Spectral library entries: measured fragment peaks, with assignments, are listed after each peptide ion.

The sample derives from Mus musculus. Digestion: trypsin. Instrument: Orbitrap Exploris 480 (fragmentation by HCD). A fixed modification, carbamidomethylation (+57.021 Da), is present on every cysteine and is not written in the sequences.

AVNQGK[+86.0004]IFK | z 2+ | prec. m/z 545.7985
- 120.081 | 4 <imm. F>
- 122.082 | 2
- 126.092 | 12
- 129.102 | 9 <y1-H2O+>
- 130.087 | 6 <y1-NH3+>
- 132.077 | 11
- 143.106 | 2
- 143.118 | 100 <a2+>
- 147.113 | 17 <y1+>
- 157.135 | 1
- 171.113 | 28 <b2+>
- 209.056 | 2
- 214.119 | 3 <internal VN>
- 226.082 | 6
- 228.134 | 9
- 242.114 | 2
- 243.109 | 13 <internal NQ>
- 276.172 | 4 <y2-H2O+>
- 285.154 | 6 <b3+>
- 294.181 | 24 <y2+>
- 300.132 | 3 <internal NQG>
- 302.184 | 3
- 313.224 | 1
- 317.158 | 7
- 339.167 | 7
- 341.217 | 7
- 356.190 | 5
- 372.727 | 2
- 373.224 | 1
- 384.186 | 1
- 407.267 | 11 <y3+>
- 413.213 | 3 <b4+>
- 421.233 | 8
- 421.729 | 8
- 424.256 | 1
- 435.195 | 4
- 436.189 | 3
- 451.267 | 2
- 452.248 | 2
- 453.207 | 6 <b5-NH3+>
- 469.275 | 1
- 470.236 | 17 <b5+>
- 548.279 | 2
- 549.271 | 2
- 566.299 | 2
- 577.375 | 5
- 578.387 | 2
- 583.323 | 6
- 634.393 | 35
- 640.349 | 2
- 708.421 | 2
- 713.361 | 2
- 744.448 | 3
- 745.427 | 11
- 762.448 | 12
- 772.436 | 7
- 834.485 | 2
- 841.464 | 4
- 842.453 | 4
- 859.468 | 15
- 876.494 | 47
- 877.705 | 2
- 887.464 | 4
- 986.538 | 4
Confidence: 0.99

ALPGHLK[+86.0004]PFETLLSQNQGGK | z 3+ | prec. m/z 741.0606
- 110.071 | 6 <imm. H>
- 120.081 | 5 <imm. F>
- 126.092 | 6
- 133.086 | 12
- 157.134 | 46 <a2+>
- 177.112 | 5
- 185.129 | 17 <b2+>
- 187.145 | 8 <internal TL-CO>
- 204.135 | 5 <y2+>
- 215.139 | 4 <internal TL>
- 216.098 | 5 <internal SQ>
- 217.134 | 12 <internal PF-CO>
- 243.109 | 4 <internal QN>
- 245.128 | 9 <internal PF>
- 261.156 | 13 <y3+>
- 292.140 | 8 <internal PGH>
- 299.062 | 9
- 359.028 | 5
- 372.186 | 7 <y4-NH3+>
- 374.171 | 14 <internal PFE>
- 389.214 | 8 <y4+>
- 396.231 | 5
- 405.225 | 9 <internal LPGH>
- 422.253 | 6
- 457.208 | 15
- 458.206 | 5
- 474.751 | 7
- 475.216 | 8 <internal PFET>
- 486.232 | 6 <y5-NH3+>
- 503.258 | 25 <y5+>
- 516.272 | 11
- 525.276 | 8
- 538.268 | 6
- 575.330 | 49
- 589.348 | 7 <b6+>
- 608.331 | 5
- 613.301 | 5
- 614.291 | 12 <y6-NH3+>
- 617.337 | 6
- 630.326 | 4 <b11-H2O++>
- 631.318 | 17 <y6+>
- 646.368 | 5
- 701.322 | 10 <y7-NH3+>
- 718.349 | 100 <y7+>
- 759.452 | 42
- 803.446 | 6 <b7+>
- 813.423 | 5 <y8-H2O+>
- 814.409 | 8 <y8-NH3+>
- 819.454 | 8
- 831.433 | 73 <y8+>
- 944.517 | 16 <y9+>
- 948.496 | 11
- 997.036 | 5
- 997.520 | 5
- 1003.575 | 7
- 1031.531 | 13
- 1045.563 | 16 <y10+>
- 1049.542 | 8
- 1132.617 | 8
- 1162.636 | 4
- 1174.613 | 6 <y11+>
- 1215.653 | 13
- 1233.667 | 9
- 1418.741 | 8 <y13+>
Confidence: 0.99